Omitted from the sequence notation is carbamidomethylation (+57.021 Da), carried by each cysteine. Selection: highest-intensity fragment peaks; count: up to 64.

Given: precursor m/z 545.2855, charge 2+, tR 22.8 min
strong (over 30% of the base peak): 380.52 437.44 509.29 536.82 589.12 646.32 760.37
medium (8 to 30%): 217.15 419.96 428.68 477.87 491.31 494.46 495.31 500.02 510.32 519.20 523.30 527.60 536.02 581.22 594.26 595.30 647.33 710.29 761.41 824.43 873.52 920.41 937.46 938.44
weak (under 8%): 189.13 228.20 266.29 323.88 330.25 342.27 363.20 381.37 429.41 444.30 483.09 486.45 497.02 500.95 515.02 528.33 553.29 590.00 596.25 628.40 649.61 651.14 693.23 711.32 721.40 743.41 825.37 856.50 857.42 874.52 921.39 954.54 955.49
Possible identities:
#1 TDLNHENLK[+6.0201]: 0.99
Modified residues: a heavy SILAC label on K9
Formula: C39[13C]6H74N14O17
Precursor error: +0.6 ppm
Intensity explained: 58%
From protein: Creatine kinase M-type (Ckm, P07310)
Residues: 108-116
Ions assigned:
189.13 → a2
217.15 → b2
266.29 → y2
323.88 → y5(2+)
330.25 → b3
363.20 → y3-17
380.52 → y6(2+)
437.44 → y7(2+)
444.30 → b4
491.31 → y4-18
509.29 → y4
510.32 → y4+i
553.29 → a5
581.22 → b5
628.40 → y5-18
646.32 → y5
647.33 → y5+i
693.23 → b6-17
710.29 → b6
711.32 → b6+i
743.41 → y6-17
760.37 → y6
761.41 → y6+i
824.43 → b7
825.37 → b7+i
856.50 → y7-17
873.52 → y7
874.52 → y7+i
920.41 → b8-17
921.39 → b8-17+i
937.46 → b8
938.44 → b8+i

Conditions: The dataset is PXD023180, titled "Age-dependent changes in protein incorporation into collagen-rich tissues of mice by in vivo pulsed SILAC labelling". Species: Mus musculus. Digested with trypsin. Fragmentation was done with CID. Expect fragment mass errors of up to 0.5 m/z.